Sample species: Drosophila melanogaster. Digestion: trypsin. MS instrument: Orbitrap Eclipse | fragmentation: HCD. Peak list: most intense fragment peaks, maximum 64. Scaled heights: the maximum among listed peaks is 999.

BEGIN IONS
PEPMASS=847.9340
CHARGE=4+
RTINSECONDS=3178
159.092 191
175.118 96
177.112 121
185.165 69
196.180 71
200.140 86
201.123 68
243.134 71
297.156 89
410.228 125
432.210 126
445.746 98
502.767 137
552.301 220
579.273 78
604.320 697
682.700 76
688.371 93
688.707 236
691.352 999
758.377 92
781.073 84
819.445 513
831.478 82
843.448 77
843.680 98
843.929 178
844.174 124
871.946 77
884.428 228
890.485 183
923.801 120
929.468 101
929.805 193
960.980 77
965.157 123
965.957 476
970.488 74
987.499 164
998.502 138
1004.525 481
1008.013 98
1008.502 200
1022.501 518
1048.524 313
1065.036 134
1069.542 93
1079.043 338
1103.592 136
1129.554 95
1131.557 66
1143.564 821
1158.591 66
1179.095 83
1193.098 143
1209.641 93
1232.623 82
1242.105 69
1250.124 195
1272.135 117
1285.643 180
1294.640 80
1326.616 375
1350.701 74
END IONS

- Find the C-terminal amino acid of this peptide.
  Arginine, written R.

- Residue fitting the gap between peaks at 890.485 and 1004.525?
  The spacing comes out at 114.040. That corresponds to asparagine (N), residue mass 114.043.

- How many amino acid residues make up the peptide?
  29 residues.

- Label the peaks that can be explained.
  175.118: y1, 604.320: y5, 691.352: y6, 819.445: y7, 410.228: y7 2+, 890.485: y8, 445.746: y8 2+, 1004.525: y9, 502.767: y9 2+, 1103.592: y10, 552.301: y10 2+, 688.371: y18 3+, 781.073: y20 3+, 579.273: b5, 1048.524: b9, 1326.616: b11, 884.428: b15 2+, 965.957: b16 2+, 1022.501: b17 2+, 1079.043: b18 2+, 1143.564: b19 2+, 1193.098: b20 2+, 1250.124: b21 2+, 1285.643: b22 2+, 987.499: y9-NH3, 843.680: precursor-NH3 4+, 200.140: AK internal, 243.134: LE internal, 843.929: precursor-NH3 4+ 13C, 844.174: precursor-NH3 4+ 13C2

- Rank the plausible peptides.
  RAYMGLQIDYDLRGDYILEVNAKSPFGQR (very strong)

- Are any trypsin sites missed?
  The missed-cleavage count is 3, with no cut after R1, R13 and K23.